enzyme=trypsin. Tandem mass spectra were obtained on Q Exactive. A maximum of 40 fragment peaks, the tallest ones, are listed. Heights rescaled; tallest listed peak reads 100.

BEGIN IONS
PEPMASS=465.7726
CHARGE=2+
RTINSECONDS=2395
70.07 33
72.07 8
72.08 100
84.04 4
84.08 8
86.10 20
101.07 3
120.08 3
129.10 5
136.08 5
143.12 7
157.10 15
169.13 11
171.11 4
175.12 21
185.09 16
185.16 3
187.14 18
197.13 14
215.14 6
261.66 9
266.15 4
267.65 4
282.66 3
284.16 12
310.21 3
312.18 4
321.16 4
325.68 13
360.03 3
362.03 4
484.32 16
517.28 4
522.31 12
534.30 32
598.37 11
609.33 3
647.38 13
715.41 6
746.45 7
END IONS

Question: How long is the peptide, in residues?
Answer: It contains 8 residues.

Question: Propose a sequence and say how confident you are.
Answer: SPVLPVYR (prob. 0.99)

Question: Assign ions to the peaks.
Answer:
y1 +R: 175.12
y4 +PVY: 534.30
y4^2+: 267.65
y5 +L: 647.38
y6 +V: 746.45
b2 +SP: 185.09
b3 +V: 284.16
y2-NH3: 321.16
y4-NH3: 517.28
b3-H2O: 266.15
a2: 157.10
internal PV-CO: 169.13
internal PV: 197.13
internal PVL: 310.21
immonium P: 70.07
immonium V: 72.08
immonium L/I: 86.10
immonium Y: 136.08

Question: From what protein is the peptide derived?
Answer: PepSY domain-containing protein (NITMOv2_1615, A0A0K2GAZ8), residues 393 to 400.

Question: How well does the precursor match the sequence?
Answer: Error in ppm: -3.0 (calculated m/z 465.7740).